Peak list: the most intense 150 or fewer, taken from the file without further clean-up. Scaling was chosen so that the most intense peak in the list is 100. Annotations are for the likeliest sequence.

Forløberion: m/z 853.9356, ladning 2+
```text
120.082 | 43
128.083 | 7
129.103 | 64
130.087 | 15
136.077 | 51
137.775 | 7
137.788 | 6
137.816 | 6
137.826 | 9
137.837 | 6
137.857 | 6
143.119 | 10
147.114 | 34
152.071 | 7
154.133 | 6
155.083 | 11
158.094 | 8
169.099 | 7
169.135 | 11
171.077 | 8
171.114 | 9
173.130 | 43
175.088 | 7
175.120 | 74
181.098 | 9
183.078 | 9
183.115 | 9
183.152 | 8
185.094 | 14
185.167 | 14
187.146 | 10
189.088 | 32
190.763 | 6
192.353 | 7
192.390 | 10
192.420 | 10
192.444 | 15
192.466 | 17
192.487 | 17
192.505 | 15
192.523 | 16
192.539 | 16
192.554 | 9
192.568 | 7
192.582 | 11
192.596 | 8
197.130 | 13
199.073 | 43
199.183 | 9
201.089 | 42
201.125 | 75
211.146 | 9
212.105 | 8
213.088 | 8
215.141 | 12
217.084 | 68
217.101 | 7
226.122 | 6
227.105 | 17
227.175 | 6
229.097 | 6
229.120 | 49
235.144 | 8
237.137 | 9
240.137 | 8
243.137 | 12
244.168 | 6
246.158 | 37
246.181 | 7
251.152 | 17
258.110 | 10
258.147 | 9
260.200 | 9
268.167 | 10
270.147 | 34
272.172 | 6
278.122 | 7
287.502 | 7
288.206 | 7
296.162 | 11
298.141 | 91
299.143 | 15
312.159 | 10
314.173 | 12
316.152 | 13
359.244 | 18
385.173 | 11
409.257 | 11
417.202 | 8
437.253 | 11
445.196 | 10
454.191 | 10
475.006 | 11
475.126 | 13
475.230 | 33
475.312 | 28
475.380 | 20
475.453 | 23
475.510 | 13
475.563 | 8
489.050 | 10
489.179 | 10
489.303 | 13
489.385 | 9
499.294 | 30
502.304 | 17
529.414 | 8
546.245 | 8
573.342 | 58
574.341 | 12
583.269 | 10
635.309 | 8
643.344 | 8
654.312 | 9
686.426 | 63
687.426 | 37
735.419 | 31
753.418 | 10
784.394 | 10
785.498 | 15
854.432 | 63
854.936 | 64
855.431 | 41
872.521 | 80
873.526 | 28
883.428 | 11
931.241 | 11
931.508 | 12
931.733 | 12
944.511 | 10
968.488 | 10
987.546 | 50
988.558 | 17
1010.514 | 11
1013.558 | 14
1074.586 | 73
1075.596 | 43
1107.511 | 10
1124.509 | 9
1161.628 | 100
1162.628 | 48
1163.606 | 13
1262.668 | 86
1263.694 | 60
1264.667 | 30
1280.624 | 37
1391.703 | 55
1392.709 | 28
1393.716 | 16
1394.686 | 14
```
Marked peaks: 175.120 y1, 246.158 y2, 359.244 y3, 502.304 y4, 573.342 y5, 686.426 y6, 785.498 y7, 872.521 y8, 987.546 y9, 1074.586 y10, 1161.628 y11, 1262.668 y12, 1391.703 y13, 217.084 b2, 316.152 b3, 445.196 b4, 546.245 b5, 158.094 y1-NH3, 199.073 b2-H2O, 298.141 b3-H2O, 189.088 a2, 417.202 a4, 173.130 TV-CO internal, 183.115 TV-H2O internal, 201.125 TV internal, 229.120 VE internal, 299.143 b3-H2O isotope, 574.341 y5 isotope, 687.426 y6 isotope, 873.526 y8 isotope, 988.558 y9 isotope, 1075.596 y10 isotope, 1162.628 y11 isotope, 1392.709 y13 isotope, 1393.716 y13 2nd isotope
Candidate: DTVETSSDSVIAE(me)IAR
Estimated probability: 90%
Modifications: methylation on E13
Molecular formula: C70H119N19O30
Theoretical neutral mass: 1705.8370 Da
Share of listed intensity explained: 46%
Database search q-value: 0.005

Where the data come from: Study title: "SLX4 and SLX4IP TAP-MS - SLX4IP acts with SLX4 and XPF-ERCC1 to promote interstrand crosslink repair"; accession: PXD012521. Species sampled: Homo sapiens. The protease used was trypsin. The peptide ions were fragmented by HCD; the mass spectrometer was Q Exactive.